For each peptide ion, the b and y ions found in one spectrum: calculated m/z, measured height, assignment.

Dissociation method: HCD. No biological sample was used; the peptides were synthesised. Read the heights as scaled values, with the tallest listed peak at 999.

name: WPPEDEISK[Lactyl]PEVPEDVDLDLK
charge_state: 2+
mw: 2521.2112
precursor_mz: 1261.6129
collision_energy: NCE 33
mz: [147.113,260.197,284.139,375.224,488.308,510.235,603.335,625.262,702.403,754.304,817.430,867.388,1043.526,1142.594,1154.536,1168.573,1368.689,1479.700,1568.805,1655.837]
intensity: [125,313,211,163,276,71,190,67,292,62,106,108,999,163,158,250,991,63,93,160]
ion: ["y1","y2","b2","y3","y4","b4","y5","b5","y6","b6","y7","b7","y9","y10","b9","y20++","y12","b12","y13","y14"]

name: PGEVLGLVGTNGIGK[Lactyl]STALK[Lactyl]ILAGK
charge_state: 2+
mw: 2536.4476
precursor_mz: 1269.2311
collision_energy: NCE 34
mz: [147.113,204.134,284.124,383.193,388.255,496.277,553.298,666.382,701.456,765.451,814.540,1330.794]
intensity: [332,402,837,999,273,433,418,773,358,290,333,385]
ion: ["y1","y2","b3","b4","y4","b5","b6","b7","y6","b8","y7","y12"]

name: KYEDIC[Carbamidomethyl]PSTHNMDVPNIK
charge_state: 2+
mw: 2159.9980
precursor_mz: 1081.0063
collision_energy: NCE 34
mz: [147.113,260.197,421.208,471.293,536.235,570.361,649.319,685.388,1352.663]
intensity: [105,226,116,999,274,262,147,130,237]
ion: ["y1","y2","b3","y4","b4","y5","b5","y6","y12"]

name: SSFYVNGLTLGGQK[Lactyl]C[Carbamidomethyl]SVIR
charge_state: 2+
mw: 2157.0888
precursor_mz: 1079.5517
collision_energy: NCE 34
mz: [175.119,288.203,322.140,474.303,787.920,1076.552]
intensity: [999,221,158,70,99,346]
ion: ["y1","y2","b3","y4","y14++","y9"]

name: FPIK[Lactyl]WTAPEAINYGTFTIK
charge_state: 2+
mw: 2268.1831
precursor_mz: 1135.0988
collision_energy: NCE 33
mz: [147.113,245.128,260.197,358.213,361.245,508.313,558.329,571.798,607.316,609.361,663.858,666.382,744.408,802.411,829.445,845.456,881.446,916.493,943.488,1056.572,1127.609,1142.588,1213.625,1256.652,1326.709,1353.705,1424.742,1525.790,1711.869,1911.985]
intensity: [141,659,109,263,172,201,779,21,75,154,19,375,197,45,304,137,61,179,462,148,196,51,105,61,60,999,347,333,230,43]
ion: ["y1","b2","y2","b3","y3","y4","b4","b9++","b10++","y5","b11++","y6","b5","b13++","y7","b6","b15++","b7","y8","y9","y10","b9","b10","y11","b11","y12","y13","y14","y15","y16"]

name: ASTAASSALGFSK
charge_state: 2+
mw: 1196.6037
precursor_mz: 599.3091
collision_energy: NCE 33
mz: [147.113,159.076,234.145,260.124,331.161,381.213,402.198,438.235,551.319,622.356,709.388,796.420,867.457,938.494,1039.542,1126.574]
intensity: [283,132,271,121,138,135,32,410,251,189,430,924,999,422,160,26]
ion: ["y1","b2","y2","b3","b4","y3","b5","y4","y5","y6","y7","y8","y9","y10","y11","y12"]

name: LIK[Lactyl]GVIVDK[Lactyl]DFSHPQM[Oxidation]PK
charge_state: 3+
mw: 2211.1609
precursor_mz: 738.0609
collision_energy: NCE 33
mz: [147.113,227.175,244.166,377.189,391.201,427.292,484.313,494.239,519.260,551.753,583.381,616.312,651.811,696.465,709.324,753.371,758.859,815.401,840.403,864.935,893.446,985.009,987.472,993.504,1033.535,1102.499,1302.615,1417.642,1516.710,1629.794]
intensity: [133,205,442,17,126,343,106,37,53,24,89,999,207,22,325,165,470,448,192,116,551,46,202,288,25,274,177,420,301,64]
ion: ["y1","b2","y2","y6++","y3","b3","b4","y8++","y4","y9++","b5","y5","y10++","b6","y11++","y6","y12++","y13++","y7","y14++","y15++","b16++","y8","y16++","b17++","y9","y10","y11","y12","y13"]

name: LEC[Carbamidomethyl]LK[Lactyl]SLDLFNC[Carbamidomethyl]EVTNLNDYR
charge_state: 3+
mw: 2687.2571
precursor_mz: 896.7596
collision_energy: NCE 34
mz: [175.119,243.134,338.182,453.209,567.252,680.336,794.379,895.427,994.495,1123.538]
intensity: [223,117,839,72,244,234,364,999,490,292]
ion: ["y1","b2","y2","y3","y4","y5","y6","y7","y8","y9"]